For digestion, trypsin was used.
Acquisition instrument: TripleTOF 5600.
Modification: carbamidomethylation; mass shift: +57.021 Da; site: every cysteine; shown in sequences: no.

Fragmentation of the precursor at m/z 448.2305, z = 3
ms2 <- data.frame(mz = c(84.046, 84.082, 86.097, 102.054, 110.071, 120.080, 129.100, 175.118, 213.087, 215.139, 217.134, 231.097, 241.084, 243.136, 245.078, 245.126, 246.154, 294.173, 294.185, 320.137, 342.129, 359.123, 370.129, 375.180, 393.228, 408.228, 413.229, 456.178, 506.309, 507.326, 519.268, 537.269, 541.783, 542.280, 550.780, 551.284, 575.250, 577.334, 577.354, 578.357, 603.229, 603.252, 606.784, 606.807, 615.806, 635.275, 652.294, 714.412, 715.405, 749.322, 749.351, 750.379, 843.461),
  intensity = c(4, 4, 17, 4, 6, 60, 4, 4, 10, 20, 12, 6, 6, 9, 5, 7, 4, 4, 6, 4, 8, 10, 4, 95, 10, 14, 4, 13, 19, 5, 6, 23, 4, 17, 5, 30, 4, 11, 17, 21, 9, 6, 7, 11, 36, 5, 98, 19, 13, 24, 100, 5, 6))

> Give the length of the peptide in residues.
Residue count: 11.

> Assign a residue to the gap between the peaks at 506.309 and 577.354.
A gap of 71.045 fits alanine (A), residue mass 71.037.

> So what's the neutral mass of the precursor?
The neutral mass is 1341.670 Da, from (m/z − 1.00728) × 3.

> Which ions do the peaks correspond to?
m/z 84.046: imm(E-H2O)
m/z 86.097: imm(L/I)
m/z 102.054: imm(E)
m/z 110.071: imm(H)
m/z 120.080: imm(F)
m/z 175.118: y1
m/z 215.139: a2
m/z 243.136: b2
m/z 246.154: y2
m/z 393.228: y3
m/z 413.229: y7-NH3++
m/z 506.309: y4
m/z 541.783: y9-H2O++
m/z 550.780: y9++
m/z 577.354: y5
m/z 606.784: y10-NH3++
m/z 714.412: y6
m/z 749.322: b6-NH3

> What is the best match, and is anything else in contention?
- LEEEQHALFAR - 99%

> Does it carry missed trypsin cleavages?
No, none.

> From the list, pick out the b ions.
b2.

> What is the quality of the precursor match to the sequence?
Against the calculated m/z of 448.2298, the error is +1.5 ppm.

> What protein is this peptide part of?
Isoform 4 of Inhibitor of nuclear factor kappa-B kinase-interacting protein (IKBIP, Q70UQ0-4), residues 241 to 251.